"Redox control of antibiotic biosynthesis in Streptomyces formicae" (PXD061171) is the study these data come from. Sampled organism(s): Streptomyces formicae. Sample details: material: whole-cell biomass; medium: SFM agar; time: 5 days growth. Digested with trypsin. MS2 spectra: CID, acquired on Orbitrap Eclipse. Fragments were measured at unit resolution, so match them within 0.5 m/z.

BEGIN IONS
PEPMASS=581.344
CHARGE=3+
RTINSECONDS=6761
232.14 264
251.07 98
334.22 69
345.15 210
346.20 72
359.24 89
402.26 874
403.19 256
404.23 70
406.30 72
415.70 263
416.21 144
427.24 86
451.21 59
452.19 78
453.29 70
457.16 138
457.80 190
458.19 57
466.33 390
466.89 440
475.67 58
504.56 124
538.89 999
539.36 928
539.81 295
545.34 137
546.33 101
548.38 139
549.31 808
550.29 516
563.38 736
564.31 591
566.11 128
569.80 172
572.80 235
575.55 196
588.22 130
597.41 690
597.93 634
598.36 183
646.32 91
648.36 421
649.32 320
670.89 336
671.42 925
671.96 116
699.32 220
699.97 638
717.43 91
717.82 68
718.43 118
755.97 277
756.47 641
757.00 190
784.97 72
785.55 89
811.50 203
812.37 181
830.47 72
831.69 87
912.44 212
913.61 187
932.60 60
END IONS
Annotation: y2 = 232.14; y3 = 345.15; y4 = 402.26; y4 isotope = 403.19; y7^2+ = 406.30; b6^2+ = 466.33; b7-H2O^2+ = 538.89; y5 = 549.31; prec-H2O^3+ = 575.55; b8^2+ = 597.41; b3 = 646.32; y6 = 648.36; b9^2+ = 670.89; b4 = 717.43; b11^2+ = 755.97; y7 = 811.50; b5 = 830.47; y8 = 912.44
Proposed sequence: [+304.2071]-IEVALTYVFGIGR
Conf.: 0.99
Modified residues: a TMTpro tag on the N-terminus
Elemental formula: C76[13C]7H133N17[15N]2O21
Calculated mass: 1741.0099 Da
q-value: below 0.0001
From protein: Small ribosomal subunit protein uS13 (rpsM, A0A291QE42)
Stretches of unproven order: I1-V3, G12-R13